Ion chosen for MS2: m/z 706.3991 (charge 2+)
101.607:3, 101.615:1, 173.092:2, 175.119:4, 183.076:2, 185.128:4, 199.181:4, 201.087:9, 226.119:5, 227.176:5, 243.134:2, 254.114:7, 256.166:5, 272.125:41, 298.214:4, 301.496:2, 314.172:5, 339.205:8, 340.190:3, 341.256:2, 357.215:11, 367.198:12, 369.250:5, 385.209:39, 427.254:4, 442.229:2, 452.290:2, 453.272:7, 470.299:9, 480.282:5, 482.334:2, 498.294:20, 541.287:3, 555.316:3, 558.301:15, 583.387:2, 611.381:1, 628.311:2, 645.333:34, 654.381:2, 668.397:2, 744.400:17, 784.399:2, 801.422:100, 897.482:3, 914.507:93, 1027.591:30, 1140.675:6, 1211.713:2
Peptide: EAALILGVSPTANR
Match probability: 99%
Alternative assignments: -
PTMs: none
Calculated mass: 1410.7831 Da
Precursor mass error: +0.4 ppm
Matched intensity: 90%
Cleavages seen: 9 of 13
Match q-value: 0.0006
Source protein: Mitochondrial import inner membrane translocase subunit TIM14 (DNAJC19, A0A8V0YQC2)
Organism: Gallus gallus
Precursor neutral mass: 1410.784 Da
Order not shown by the fragments: E1-A2, P10-N13
Annotation: {"801.422": "y8", "914.507": "y9", "272.125": "b3", "385.209": "b4", "645.333": "y6", "1027.591": "y10", "498.294": "b5", "744.400": "y7", "558.301": "y5", "367.198": "b4-18", "357.215": "a4", "201.087": "b2", "470.299": "a5", "254.114": "b3-18", "1140.675": "y11", "227.176": "internal-LI", "369.250": "internal-AALI", "256.166": "internal-AAL", "480.282": "b5-18", "175.119": "y1", "185.128": "internal-AL", "298.214": "internal-ALI", "199.181": "internal-LI-28", "897.482": "y9-17", "628.311": "y6-17", "784.399": "y8-17", "183.076": "b2-18", "583.387": "a6", "668.397": "b7", "173.092": "a2", "1211.713": "y12", "611.381": "b6"}

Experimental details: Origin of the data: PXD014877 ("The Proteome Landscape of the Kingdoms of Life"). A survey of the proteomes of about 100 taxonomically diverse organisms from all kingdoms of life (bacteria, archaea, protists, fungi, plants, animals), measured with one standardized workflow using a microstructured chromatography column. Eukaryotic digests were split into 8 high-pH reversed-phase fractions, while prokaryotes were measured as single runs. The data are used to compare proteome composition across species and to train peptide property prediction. Conditions of this sample: organism: Gallus gallus; fraction: high-pH fraction 7. The digestion used trypsin. Peptides were fragmented with HCD and the spectra were recorded on Q Exactive.